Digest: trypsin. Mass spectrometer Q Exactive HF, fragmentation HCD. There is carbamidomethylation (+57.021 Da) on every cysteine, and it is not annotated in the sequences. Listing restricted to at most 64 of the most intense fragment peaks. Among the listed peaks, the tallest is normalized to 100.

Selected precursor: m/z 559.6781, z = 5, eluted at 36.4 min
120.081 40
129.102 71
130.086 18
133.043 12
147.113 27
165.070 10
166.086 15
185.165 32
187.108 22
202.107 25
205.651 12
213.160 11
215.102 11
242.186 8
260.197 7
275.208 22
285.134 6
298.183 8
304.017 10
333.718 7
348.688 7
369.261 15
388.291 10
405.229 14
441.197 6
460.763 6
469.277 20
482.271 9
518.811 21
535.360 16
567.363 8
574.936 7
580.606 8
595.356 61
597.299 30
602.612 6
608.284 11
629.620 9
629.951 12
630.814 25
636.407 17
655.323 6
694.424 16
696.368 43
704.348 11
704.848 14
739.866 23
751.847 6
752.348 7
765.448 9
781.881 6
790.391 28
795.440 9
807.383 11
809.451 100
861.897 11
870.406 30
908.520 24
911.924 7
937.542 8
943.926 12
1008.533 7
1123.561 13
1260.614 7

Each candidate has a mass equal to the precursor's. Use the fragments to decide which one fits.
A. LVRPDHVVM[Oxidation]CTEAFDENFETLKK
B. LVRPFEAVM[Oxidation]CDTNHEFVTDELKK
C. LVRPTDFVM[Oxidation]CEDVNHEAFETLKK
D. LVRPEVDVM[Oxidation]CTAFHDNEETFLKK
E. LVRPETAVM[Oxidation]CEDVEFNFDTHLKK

(D)

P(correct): 99%
Matched peaks: immonium F (120.081), y1-H2O+ (129.102), y1-NH3+ (130.086), immonium C(cam) (133.043), y1+ (147.113), a2+ (185.165), int. VD-CO (187.108), b2+ (213.160), int. VD (215.102), int. LK (242.186), y2+ (275.208), int. FH (285.134), b5++ (298.183), b3+ (369.261), y3+ (388.291), b7++ (405.229), int. PEVD (441.197), int. VRPE (482.271), y4+ (535.360), a5+ (567.363), y14+++ (580.606), b5+ (595.356), y15+++ (629.620), y15+++ 13C (629.951), y10++ (630.814), y5+ (636.407), b6+ (694.424), y11++ (704.348), y11++ 13C (704.848), y12++ (739.866), y6+ (765.448), y13-NH3++ (781.881), y13++ (790.391), b7+ (809.451), y14-NH3++ (861.897), y14++ (870.406), b8+ (908.520), y15-CH4SO++ (911.924), y15++ (943.926), y8+ (1008.533), y9+ (1123.561), y10+ (1260.614)